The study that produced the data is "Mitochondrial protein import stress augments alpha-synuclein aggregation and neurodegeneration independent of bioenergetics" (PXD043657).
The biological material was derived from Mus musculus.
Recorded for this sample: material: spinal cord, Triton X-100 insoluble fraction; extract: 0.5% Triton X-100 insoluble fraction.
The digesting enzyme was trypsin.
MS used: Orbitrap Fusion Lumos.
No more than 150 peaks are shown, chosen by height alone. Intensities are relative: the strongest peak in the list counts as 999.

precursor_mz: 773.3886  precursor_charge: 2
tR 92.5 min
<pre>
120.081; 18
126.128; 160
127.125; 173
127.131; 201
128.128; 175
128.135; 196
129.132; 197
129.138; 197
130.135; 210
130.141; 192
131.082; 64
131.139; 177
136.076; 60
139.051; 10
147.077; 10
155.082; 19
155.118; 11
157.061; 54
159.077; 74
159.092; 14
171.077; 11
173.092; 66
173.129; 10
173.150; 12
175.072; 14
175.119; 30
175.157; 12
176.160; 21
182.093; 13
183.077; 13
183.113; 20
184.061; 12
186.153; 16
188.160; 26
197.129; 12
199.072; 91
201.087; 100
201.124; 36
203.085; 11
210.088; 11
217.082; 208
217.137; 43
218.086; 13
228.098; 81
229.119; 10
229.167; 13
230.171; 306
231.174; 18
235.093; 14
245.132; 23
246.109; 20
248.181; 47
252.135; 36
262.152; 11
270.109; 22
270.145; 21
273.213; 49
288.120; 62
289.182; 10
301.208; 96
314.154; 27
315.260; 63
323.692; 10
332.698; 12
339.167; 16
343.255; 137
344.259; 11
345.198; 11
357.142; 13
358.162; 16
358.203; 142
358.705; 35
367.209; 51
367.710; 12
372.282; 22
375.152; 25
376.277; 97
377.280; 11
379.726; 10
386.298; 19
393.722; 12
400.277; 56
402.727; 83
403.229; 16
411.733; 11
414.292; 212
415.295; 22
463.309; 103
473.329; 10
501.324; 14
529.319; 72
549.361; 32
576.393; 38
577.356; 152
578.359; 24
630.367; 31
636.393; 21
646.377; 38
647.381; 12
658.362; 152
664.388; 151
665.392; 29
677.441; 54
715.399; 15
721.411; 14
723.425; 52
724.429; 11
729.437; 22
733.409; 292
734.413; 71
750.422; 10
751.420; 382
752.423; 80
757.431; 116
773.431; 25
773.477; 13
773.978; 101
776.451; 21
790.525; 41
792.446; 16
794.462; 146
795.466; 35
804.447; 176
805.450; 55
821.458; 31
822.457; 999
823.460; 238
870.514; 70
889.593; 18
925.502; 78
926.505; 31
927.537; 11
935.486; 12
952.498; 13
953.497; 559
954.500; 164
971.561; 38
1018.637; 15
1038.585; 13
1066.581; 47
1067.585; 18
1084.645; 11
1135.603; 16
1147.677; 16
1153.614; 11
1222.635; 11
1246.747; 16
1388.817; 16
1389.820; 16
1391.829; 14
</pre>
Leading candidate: [TMT6plex]-LAYSSAMLSSAES (99%)
Modified residues: a TMT 6/10/11-plex tag on the N-terminus | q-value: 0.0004 | Observed mass: 1544.763 Da | Termini: one end was not made by the enzyme | Stretches of unproven order: S10-A11, E12-S13
Interpreted peaks:
* 126.13 = reporter ion
* 127.13 = reporter ion
* 127.13 = reporter ion
* 128.13 = reporter ion
* 128.14 = reporter ion
* 129.13 = reporter ion
* 129.14 = reporter ion
* 130.14 = reporter ion
* 130.14 = reporter ion
* 131.08 = internal SA-CO
* 131.14 = reporter ion
* 136.08 = immonium Y
* 147.08 = internal SS-CO
* 157.06 = internal SS-H2O
* 159.08 = internal SA
* 173.09 = internal AE-CO
* 173.13 = internal LS-CO
* 175.07 = internal SS
* 183.08 = internal AE-H2O
* 183.11 = internal LS-H2O
* 201.09 = internal AE
* 201.12 = internal LS
* 203.09 = internal AM
* 217.08 = y2-H2O
* 217.14 = internal ML-CO
* 218.09 = y2-H2O iso1
* 228.10 = internal SSA-H2O
* 230.17 = whole tag
* 231.17 = whole tag iso1
* 235.09 = y2
* 245.13 = internal ML
* 246.11 = internal SSA
* 288.12 = y3-H2O
* 315.26 = a1
* 343.26 = b1
* 344.26 = b1 iso1
* 375.15 = y4-H2O
* 386.30 = a2
* 414.29 = b2
* 415.30 = b2 iso1
* 549.36 = a3
* 577.36 = b3
* 578.36 = b3 iso1
* 636.39 = a4
* 646.38 = b4-H2O
* 647.38 = b4-H2O iso1
* 664.39 = b4
* 665.39 = b4 iso1
* 723.43 = a5
* 724.43 = a5 iso1
* 733.41 = b5-H2O
* 734.41 = b5-H2O iso1
* 751.42 = b5
* 752.42 = b5 iso1
* 794.46 = a6
* 795.47 = a6 iso1
* 804.45 = b6-H2O
* 805.45 = b6-H2O iso1
* 822.46 = b6
* 823.46 = b6 iso1
* 925.50 = a7
* 926.51 = a7 iso1
* 935.49 = b7-H2O
* 953.50 = b7
* 954.50 = b7 iso1
* 1038.59 = a8
* 1066.58 = b8
* 1067.59 = b8 iso1
* 1135.60 = b9-H2O
* 1153.61 = b9
* 1222.64 = b10-H2O